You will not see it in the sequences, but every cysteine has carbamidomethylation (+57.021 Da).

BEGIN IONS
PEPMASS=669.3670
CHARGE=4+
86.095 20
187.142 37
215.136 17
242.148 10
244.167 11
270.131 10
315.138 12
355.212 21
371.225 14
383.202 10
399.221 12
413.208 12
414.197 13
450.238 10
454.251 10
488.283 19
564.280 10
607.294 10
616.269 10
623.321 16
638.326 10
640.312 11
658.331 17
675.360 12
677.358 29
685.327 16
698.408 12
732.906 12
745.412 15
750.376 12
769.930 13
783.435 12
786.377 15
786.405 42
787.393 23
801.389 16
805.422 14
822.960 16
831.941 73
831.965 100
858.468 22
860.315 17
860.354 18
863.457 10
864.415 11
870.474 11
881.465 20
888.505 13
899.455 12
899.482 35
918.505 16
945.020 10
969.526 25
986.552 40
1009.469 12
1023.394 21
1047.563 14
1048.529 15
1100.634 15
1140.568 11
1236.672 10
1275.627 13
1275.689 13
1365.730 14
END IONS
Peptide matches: {"TISAVGEQLLPTVEHLQLELDQLK": "very high"}
Chemical formula: C119H200N30O39 | Theoretical neutral mass: 2673.4589 Da | Explained intensity: 47% | From protein: SUN domain-containing protein 1 (SUN1, O94901) | Position in protein: 463-486 | Residues whose order the peaks leave open: S3-E7, H15-L16, Q17-L18, E19-K24
Peak identities:
- 86.095: immonium L/I
- 187.142: a2
- 215.136: b2
- 242.148: int(QL)
- 371.225: y3-NH3
- 414.197: int(VGEQ)
- 564.280: int(PTVEH)
- 658.331: b7
- 677.358: int(PTVEHL)
- 732.906: y12++
- 745.412: y6
- 783.435: y13++
- 786.405: b8
- 822.960: y14-H2O++
- 831.965: y14++
- 858.468: y23+++
- 881.465: b9-H2O
- 888.505: y15++
- 899.482: b9
- 969.526: y8-NH3
- 986.552: y8
- 1236.672: y10
- 1365.730: y11

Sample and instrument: The sample under study is from Homo sapiens. Tryptic peptides from 4 µg cell lysate, injected onto 2 m monolithic silica C18 capillary column (100 µm i.d.), 8 h gradient at 500 nL/min, TripleTOF 5600. Sample details: material: induced pluripotent stem cells; strain: 32R1-P32. The digesting enzyme was trypsin. Instrument used: TripleTOF 5600.